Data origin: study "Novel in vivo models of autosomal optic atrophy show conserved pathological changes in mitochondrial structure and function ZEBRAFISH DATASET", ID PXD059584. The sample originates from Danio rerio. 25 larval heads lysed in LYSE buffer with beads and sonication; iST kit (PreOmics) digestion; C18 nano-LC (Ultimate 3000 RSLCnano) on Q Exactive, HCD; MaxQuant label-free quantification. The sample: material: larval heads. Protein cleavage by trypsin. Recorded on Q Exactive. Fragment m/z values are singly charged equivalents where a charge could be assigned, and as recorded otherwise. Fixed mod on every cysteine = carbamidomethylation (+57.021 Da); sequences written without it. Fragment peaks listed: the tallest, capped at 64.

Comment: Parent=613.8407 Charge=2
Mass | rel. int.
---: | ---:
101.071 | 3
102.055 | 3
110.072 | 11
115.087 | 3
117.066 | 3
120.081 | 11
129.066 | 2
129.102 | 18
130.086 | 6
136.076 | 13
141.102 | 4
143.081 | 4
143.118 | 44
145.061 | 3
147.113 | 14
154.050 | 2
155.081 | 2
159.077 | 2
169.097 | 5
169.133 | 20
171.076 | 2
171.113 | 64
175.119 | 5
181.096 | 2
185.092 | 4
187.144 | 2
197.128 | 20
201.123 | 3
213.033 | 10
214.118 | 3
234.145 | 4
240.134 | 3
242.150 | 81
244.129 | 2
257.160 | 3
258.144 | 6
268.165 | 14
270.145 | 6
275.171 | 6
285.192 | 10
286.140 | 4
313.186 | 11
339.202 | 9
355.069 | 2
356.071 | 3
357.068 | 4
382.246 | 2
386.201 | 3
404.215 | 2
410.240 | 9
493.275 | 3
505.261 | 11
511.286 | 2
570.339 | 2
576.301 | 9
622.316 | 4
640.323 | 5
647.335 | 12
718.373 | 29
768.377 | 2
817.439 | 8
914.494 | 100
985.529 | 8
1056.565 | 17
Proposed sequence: AVAAPVAAATEQK
ID confidence: 0.99
Lower-ranked matches: none in contention
PTMs: none
Chemical formula: C53H91N15O18
Calculated monoisotopic mass: 1225.6667 Da
Precursor error: +0.2 ppm
Explained intensity: 83%
Bonds covered: 11 of 12
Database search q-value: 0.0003
Taxon: Danio rerio
Specificity: one end was not made by the enzyme
Order not shown by the fragments: A1-V2
Annotation: 147.113 y1+, 275.171 y2+, 404.215 y3+, 505.261 y4+, 576.301 y5+, 647.335 y6+, 718.373 y7+, 817.439 y8+, 914.494 y9+, 985.529 y10+, 1056.565 y11+, 171.113 b2+, 242.150 b3+, 313.186 b4+, 410.240 b5+, 129.102 y1-H2O+, 130.086 y1-NH3+, 257.160 y2-H2O+, 258.144 y2-NH3+, 386.201 y3-H2O+, 143.118 a2+, 285.192 a4+, 382.246 a5+, 115.087 int. AA-CO, 141.102 int. AP-CO, 143.081 int. AA, 169.097 int. AP, 169.133 int. PV-CO, 197.128 int. PV, 214.118 int. AAA, 240.134 int. AAP, 244.129 int. AAT, 268.165 int. APV, 339.202 int. VAAP, 511.286 int. PVAAAT, 101.071 imm Q, 102.055 imm E